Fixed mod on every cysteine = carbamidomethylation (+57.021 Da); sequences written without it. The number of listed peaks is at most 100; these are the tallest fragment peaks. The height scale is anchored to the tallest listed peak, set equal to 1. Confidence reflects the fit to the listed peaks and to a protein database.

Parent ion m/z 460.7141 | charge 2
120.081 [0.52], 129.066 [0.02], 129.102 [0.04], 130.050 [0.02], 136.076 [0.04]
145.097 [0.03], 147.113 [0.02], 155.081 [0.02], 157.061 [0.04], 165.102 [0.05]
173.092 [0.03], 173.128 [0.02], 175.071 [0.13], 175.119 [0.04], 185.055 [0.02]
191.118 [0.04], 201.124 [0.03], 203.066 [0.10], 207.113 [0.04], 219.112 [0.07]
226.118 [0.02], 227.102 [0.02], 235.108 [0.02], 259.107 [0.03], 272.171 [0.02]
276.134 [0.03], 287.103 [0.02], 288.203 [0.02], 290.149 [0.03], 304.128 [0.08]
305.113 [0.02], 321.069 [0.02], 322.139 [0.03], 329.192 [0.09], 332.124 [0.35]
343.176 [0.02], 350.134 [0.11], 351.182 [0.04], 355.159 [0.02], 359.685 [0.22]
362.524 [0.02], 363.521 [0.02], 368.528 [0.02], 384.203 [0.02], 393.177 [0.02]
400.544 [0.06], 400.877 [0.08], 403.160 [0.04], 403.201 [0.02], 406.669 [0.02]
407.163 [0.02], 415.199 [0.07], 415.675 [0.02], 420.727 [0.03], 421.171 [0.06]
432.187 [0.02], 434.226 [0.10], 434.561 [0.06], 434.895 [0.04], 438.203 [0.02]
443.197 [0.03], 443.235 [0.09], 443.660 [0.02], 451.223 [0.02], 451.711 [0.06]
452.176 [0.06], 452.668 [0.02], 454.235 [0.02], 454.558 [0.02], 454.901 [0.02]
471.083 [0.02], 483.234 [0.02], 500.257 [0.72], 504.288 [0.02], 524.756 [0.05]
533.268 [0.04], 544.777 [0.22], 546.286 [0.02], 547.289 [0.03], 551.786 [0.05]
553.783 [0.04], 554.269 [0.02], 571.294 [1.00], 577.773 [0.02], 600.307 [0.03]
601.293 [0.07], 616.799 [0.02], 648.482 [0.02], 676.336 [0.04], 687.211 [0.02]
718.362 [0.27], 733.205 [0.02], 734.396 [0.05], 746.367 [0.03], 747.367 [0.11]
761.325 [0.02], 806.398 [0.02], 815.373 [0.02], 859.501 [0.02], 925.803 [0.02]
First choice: DSFAGNGPR
Match probability: 99%
Modifications: none | Calculated mass: 919.4148 Da | Error: -1.2 ppm | Intensity explained: 63% | Cleavages seen: 8 of 8 | Observed mass: 919.414 Da
Peak identities: 571.294 (y6), 500.257 (y5), 120.081 (imm(F)), 332.124 (b3-H2O), 718.362 (y7), 359.685 (y7²⁺), 175.071 (a2), 350.134 (b3), 203.066 (b2), 329.192 (y3), 443.235 (y4), 219.112 (internal-FA), 451.711 (precursor-H2O²⁺), 421.171 (b4), 175.119 (y1), 191.118 (internal-FA-CO), 403.160 (b4-H2O), 207.113 (internal-SF-CO), 276.134 (internal-FAG), 322.139 (a3), 403.201 (y8²⁺), 393.177 (a4), 235.108 (internal-SF), 185.055 (b2-H2O), 483.234 (y5-NH3), 155.081 (internal-GP), 554.269 (y6-NH3), 129.066 (internal-AG), 272.171 (y2)

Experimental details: Recorded for this sample: run type: standard. Frag. method: HCD. Origin: chemical peptide synthesis.